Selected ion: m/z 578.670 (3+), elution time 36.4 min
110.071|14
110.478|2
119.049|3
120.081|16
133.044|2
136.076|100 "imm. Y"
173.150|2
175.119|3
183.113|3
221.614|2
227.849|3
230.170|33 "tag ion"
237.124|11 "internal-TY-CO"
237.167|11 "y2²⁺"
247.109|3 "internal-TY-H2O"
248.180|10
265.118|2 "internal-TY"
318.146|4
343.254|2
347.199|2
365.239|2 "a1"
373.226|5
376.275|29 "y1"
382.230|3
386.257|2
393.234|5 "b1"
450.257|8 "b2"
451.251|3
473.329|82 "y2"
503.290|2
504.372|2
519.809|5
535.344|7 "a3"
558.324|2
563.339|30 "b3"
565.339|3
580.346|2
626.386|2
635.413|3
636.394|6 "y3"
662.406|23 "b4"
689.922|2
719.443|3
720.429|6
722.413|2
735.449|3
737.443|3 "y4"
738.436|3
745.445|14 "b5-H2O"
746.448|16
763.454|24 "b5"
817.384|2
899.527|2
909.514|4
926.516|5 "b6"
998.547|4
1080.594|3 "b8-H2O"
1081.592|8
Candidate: [TMT6plex]-YGLVTYATYPK[TMT6plex]
Probability: 99%
Formula: C78[13C]8H130N14[15N]2O21
Bond coverage: 10 of 10
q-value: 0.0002

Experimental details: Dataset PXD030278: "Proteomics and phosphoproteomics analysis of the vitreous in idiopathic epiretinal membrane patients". Organism(s): Homo sapiens. Experimental condition: material: vitreous humor. Proteins were subjected to digestion with trypsin. The spectra come from Orbitrap Exploris 480, and fragmentation was by HCD.